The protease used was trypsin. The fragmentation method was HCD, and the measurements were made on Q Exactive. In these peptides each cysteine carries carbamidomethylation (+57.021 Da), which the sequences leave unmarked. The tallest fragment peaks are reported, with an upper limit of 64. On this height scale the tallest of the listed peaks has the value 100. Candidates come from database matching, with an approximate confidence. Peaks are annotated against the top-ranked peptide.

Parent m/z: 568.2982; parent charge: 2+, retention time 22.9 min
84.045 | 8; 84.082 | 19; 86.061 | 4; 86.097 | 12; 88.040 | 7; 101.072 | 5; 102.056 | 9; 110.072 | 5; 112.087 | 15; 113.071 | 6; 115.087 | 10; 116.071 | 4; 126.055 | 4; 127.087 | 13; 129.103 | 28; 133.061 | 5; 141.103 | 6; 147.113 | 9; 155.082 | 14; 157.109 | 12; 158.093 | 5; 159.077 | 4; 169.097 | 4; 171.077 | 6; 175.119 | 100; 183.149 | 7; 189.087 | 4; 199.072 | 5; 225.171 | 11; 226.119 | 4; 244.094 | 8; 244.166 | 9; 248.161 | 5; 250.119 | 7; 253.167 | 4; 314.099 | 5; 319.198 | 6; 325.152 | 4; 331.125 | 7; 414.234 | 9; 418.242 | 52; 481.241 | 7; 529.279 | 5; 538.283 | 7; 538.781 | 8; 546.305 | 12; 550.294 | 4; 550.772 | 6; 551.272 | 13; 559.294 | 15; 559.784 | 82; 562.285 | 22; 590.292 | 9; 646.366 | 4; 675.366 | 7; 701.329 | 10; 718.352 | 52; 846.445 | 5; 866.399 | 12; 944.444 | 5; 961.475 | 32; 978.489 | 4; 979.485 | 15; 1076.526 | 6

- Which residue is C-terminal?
  Arginine, written R.

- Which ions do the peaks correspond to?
  175.119: y1; 559.784: parent-NH3++; 718.352: b6; 418.242: y3; 961.475: b8; 84.082: Imm-K-NH3; 559.294: parent-H2O++; 112.087: Imm-R-NH3; 979.485: y8; 157.109: y1-H2O; 86.097: Imm-L/I; 546.305: b4; 866.399: y7; 701.329: b6-NH3; 102.056: Imm-E; 590.292: y5; 84.045: Imm-E-H2O; 88.040: Imm-D; 481.241: b8++; 944.444: b8-NH3; 158.093: y1-NH3; 846.445: b7; 529.279: b4-NH3; 253.167: b2-NH3

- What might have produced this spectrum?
  RLFEGDKDR
Confidence in the match: 98%

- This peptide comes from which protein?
  Glucose-6-phosphate isomerase (GPI, P08059, Sus scrofa), residues 28 to 36; the same sequence is also encoded elsewhere (other genes: 1).

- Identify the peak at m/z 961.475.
  The peak at m/z 961.475 comes from b8, that is, the first 8 residues (RLFEGDKD), charge 1+.